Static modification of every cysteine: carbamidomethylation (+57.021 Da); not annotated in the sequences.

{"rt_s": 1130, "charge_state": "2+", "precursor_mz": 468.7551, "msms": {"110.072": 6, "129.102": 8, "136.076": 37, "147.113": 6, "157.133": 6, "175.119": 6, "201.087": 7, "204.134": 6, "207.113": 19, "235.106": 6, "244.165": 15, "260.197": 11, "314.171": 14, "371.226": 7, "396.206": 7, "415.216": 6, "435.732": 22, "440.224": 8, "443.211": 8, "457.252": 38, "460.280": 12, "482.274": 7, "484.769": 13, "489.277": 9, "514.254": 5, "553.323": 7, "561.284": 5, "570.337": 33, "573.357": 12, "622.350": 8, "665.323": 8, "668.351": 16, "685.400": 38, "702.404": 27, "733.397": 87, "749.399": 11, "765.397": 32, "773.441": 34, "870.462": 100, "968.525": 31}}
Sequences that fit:
#1 YAEIAELK	0.99
PTMs: none
Chemical formula: C43H69N9O14
Theoretical neutral mass: 935.4964 Da
Precursor mass error: -0.8 ppm
Bond coverage: 6 of 7
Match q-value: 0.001
Ions assigned: y1-18 at 129.102, immonium Y at 136.076, y1 at 147.113, a2 at 207.113, b2 at 235.106, y2 at 260.197, internal AEI at 314.171, y3-18 at 371.226, internal EIAE at 443.211, y4 at 460.280, y5 at 573.357, y6 at 702.404, y7 at 773.441

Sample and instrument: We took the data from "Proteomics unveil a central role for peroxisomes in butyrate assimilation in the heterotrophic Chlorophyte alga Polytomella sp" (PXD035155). Sample: Polytomella sp. SAG 198.80. Recorded for this sample: strain: SAG 198.80; material: cells; medium: HBP medium with butyrate (1 gC/L); time: exponential growth phase. Digestion was done with trypsin. Instrument: Q Exactive HF.